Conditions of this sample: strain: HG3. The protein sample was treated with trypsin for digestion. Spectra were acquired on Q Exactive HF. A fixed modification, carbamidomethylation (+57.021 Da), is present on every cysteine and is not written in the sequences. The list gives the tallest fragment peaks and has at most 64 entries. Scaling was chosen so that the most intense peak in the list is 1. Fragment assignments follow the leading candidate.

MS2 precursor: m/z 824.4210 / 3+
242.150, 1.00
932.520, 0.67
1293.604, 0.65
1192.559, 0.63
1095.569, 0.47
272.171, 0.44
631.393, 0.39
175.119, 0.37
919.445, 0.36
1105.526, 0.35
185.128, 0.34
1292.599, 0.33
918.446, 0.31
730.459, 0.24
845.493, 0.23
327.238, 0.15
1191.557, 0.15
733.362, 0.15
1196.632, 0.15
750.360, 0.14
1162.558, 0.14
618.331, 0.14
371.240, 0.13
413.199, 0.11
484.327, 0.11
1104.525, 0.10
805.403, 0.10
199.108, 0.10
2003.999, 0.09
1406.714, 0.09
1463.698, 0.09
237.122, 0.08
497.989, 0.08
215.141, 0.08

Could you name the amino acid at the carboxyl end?
Arginine, i.e. R.

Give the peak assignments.
y1 175.12, y2 272.17, y3 371.24, y4 484.33, y5 631.39, y6 730.46, y7 845.49, y8 932.52, y10 1196.63, b7 750.36, b11 1162.56, y12-H2O 1406.71

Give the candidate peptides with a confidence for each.
MKFSGAQPTVDLTYSDVFLVPR
Estimated confidence: good, 90%
Alternatives: none in contention

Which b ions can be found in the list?
b7 and b11.

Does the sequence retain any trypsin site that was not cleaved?
The missed-cleavage count is 1, with no cut after K2.

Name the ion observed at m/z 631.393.
That's y5 at m/z 631.393, in other words the last 5 residues (FLVPR), charge 1+.